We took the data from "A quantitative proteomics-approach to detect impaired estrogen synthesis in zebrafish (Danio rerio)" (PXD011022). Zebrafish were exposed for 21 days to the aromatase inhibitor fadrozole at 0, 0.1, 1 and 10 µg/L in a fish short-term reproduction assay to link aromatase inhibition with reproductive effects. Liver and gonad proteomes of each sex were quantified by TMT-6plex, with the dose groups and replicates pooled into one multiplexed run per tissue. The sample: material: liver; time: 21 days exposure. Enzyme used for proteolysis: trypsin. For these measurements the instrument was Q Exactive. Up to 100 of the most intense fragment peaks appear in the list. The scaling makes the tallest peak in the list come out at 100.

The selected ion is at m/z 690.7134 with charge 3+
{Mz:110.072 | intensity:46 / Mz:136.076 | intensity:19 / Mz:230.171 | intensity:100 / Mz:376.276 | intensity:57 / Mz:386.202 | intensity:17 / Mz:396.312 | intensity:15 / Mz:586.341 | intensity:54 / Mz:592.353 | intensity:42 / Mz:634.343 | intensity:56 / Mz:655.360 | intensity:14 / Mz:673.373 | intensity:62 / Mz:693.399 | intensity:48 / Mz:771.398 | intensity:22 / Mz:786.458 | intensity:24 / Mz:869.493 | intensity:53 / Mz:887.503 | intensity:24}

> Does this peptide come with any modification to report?
Yes, this peptide has a TMT 6/10/11-plex tag on the N-terminus and a TMT 6/10/11-plex tag on K15.

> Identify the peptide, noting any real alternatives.
(+229.16)-GVAESLTIYDVTSEK(+229.16)
Posterior probability: 99%
Also possible: none in contention

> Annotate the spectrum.
whole tag 230.171 | b5 673.373 | y1 376.276 | b4 586.341 | b7-H2O 869.493 | y4 693.399 | y3 592.353 | b6 786.458 | b7 887.503 | imm Y 136.076 | b5-H2O 655.360

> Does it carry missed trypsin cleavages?
Missed sites: 0.